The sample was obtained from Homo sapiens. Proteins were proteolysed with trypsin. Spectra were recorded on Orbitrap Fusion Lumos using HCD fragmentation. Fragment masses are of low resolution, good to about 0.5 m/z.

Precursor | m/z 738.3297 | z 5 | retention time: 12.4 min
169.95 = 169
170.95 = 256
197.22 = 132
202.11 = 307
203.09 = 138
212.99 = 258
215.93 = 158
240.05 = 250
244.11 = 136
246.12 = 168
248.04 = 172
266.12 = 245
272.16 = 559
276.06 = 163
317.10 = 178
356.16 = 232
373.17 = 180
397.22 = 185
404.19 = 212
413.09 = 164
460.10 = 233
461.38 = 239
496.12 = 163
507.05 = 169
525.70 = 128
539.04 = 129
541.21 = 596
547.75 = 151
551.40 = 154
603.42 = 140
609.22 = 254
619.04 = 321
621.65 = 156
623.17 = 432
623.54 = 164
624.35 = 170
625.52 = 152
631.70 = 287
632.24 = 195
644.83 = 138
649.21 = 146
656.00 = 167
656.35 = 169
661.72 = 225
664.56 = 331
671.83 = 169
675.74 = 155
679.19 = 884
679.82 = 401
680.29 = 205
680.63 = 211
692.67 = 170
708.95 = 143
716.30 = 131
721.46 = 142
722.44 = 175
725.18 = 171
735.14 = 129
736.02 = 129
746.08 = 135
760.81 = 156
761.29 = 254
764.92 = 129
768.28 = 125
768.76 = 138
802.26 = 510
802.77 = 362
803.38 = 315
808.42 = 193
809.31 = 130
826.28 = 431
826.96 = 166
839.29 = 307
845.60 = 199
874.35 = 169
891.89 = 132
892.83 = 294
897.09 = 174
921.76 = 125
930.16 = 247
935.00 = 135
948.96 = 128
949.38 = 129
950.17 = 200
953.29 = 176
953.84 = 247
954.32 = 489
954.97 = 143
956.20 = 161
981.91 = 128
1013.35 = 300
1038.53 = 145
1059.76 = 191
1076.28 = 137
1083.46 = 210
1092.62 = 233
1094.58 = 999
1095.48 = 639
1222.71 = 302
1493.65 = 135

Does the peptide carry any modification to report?
Yes. Modification(s): carbamidomethylation on C10.

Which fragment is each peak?
276.06 -> y2 | 404.19 -> y3 | 541.21 -> y4 | 1094.58 -> y9 | 547.75 -> y9++ | 1222.71 -> y10 | 891.89 -> y15++ | 949.38 -> y16++ | 244.11 -> b2 | 373.17 -> b3 | 460.10 -> b4 | 623.17 -> b5 | 839.29 -> b7 | 954.32 -> b8 | 679.19 -> b11++ | 802.26 -> b13++ | 953.84 -> b16++ | 1076.28 -> b18++ | 1095.48 -> y9 isotope

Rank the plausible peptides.
RSESYSEDKC[Carbamidomethyl]DMDSTNMDSNLKPEEVVHKEK
Match probability: 0.99

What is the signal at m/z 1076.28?
The peak at m/z 1076.28 belongs to b18++, i.e. the first 18 residues (RSESYSEDKCDMDSTNMD), charge 2+.

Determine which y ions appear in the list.
y2, y3, y4, y9, y10, y15 and y16.

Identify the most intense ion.
m/z 1094.58 represents y9, namely the last 9 residues (PEEVVHKEK), charge 1+.

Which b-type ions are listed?
b2, b3, b4, b5, b7, b8, b11, b13, b16 and b18.